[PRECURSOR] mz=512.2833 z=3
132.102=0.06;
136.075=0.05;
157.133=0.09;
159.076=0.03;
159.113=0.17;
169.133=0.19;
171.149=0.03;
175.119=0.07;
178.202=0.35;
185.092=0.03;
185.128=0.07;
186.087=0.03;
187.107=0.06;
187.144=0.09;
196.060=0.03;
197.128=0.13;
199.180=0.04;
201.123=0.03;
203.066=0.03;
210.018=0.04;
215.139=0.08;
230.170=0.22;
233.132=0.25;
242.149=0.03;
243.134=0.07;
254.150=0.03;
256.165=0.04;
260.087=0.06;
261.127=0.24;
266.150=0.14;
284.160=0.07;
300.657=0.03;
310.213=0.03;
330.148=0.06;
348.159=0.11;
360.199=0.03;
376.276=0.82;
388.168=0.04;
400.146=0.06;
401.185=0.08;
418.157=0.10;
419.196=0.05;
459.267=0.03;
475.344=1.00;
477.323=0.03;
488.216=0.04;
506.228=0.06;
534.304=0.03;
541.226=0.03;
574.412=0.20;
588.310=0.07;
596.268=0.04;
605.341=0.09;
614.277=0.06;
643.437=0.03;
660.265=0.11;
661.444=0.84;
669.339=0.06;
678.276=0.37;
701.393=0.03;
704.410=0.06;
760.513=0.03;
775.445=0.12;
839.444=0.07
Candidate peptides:
1. M(+15.99)LSASGDPVSVVK(+229.16), probability 0.99
Theoretical neutral mass: 1533.8275 Da
Error: +0.3 ppm
Backbone bonds with an ion: 10 of 12
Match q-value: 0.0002
Source protein: Microsomal triglyceride transfer protein large subunit (Mttp, O08601)
Location: 716-728
Precursor neutral mass: 1533.828 Da
Fragment matches:
475.344 → y2
661.444 → y4
376.276 → y1
678.276 → b7
233.132 → a2
261.127 → b2
230.170 → whole tag
574.412 → y3
159.113 → internal VS-28
197.128 → b2-64
660.265 → b7-18
348.159 → b3
401.185 → b4-18
284.160 → b3-64
187.107 → internal VS
614.277 → b7-64
506.228 → b5
330.148 → b3-18
260.087 → internal SGD
419.196 → b4
488.216 → b5-18
201.123 → internal LS
760.513 → y5
159.076 → internal SA
643.437 → y4-18

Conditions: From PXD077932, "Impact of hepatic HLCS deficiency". Taxonomy: Mus musculus. Proteins were cut into peptides with trypsin. MS2 spectra: HCD, acquired on Orbitrap Fusion Lumos.